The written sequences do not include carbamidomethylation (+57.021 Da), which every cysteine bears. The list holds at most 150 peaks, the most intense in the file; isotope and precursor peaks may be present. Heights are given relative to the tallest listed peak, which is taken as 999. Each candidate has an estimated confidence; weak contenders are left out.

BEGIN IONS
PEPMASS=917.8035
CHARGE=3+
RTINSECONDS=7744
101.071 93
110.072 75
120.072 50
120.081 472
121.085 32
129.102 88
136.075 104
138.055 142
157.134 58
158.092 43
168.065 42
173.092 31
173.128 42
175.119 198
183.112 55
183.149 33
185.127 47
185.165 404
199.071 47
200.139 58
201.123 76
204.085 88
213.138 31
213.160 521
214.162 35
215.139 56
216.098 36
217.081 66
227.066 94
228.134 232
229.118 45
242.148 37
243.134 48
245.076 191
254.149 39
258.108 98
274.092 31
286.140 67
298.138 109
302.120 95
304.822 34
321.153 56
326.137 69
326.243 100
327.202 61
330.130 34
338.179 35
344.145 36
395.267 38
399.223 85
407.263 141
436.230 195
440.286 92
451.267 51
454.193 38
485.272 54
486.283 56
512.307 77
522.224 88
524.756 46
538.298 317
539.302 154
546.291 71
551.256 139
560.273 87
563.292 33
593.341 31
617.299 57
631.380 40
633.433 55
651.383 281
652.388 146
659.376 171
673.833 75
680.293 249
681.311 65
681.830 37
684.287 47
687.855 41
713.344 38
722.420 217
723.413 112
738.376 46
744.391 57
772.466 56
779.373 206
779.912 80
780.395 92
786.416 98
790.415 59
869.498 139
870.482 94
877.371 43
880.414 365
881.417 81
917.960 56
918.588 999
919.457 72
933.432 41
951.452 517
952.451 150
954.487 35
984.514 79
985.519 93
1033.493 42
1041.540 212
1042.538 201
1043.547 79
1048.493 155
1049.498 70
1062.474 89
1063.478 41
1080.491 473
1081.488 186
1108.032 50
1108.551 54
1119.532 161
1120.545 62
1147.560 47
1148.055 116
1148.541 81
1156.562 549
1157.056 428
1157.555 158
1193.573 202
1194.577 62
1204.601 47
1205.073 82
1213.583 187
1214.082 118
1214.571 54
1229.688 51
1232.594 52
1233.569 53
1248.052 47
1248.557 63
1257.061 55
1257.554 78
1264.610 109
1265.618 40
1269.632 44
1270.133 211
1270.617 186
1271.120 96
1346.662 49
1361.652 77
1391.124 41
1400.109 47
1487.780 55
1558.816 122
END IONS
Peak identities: 101.071 immonium Q; 120.081 immonium F; 121.085 immonium F iso1; 157.134 AI-CO internal; 158.092 y1-NH3+; 173.092 AT internal; 173.128 TV-CO internal; 175.119 y1+; 183.112 TV-H2O internal; 185.127 AI internal; 185.165 a2+; 200.139 LN-CO internal; 201.123 TV internal; 213.160 b2+; 214.162 b2+ iso1; 215.139 IE-CO internal; 217.081 ED-CO internal; 227.066 ED-H2O internal; 228.134 LN internal; 229.118 VE internal; 243.134 IE internal; 245.076 ED internal; 258.108 QE internal; 326.137 VED-H2O internal; 326.243 b3+; 327.202 VLN internal; 330.130 EEA internal; 344.145 VED internal; 436.230 y3+; 440.286 b4+; 551.256 y4+; 563.292 PPRPD internal; 680.293 y5+; 744.391 b13++; 779.373 y6+; 779.912 b14++; 880.414 y7+; 881.417 y7+ iso1; 933.432 y8-H2O+; 951.452 y8+; 952.451 y8+ iso1; 1062.474 y9-H2O+; 1063.478 y9-H2O+ iso1; 1080.491 y9+; 1081.488 y9+ iso1; 1108.032 y19++; 1147.560 y20-H2O++; 1148.055 y20-NH3++; 1156.562 y20++; 1157.056 y20++ iso1; 1157.555 y20++ iso2; 1193.573 y10+; 1194.577 y10+ iso1; 1205.073 y21-NH3++; 1213.583 y21++; 1214.082 y21++ iso1; 1229.688 b11+; 1264.610 y11+; 1265.618 y11+ iso1; 1270.133 y22++; 1487.780 b13+; 1558.816 b14+
Call: IVLNPPRPDVQEEAIEATVEDFNR
How sure: 0.99
Modifications: none; Chemical formula: C120H191N33O41; Calculated mass: 2750.3875 Da; Mass error: +0.4 ppm; Intensity explained: 53%; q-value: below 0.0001; Measured neutral mass: 2750.389 Da; Residues whose order the peaks leave open: I1-V2, P6-Q11, F22-N23

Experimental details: The sample derives from Mus musculus. Sample conditions: genotype: wild type; material: spleen; extract: integral membrane fraction (carbonate-extracted); time: adult. Peptides were generated by digestion with trypsin.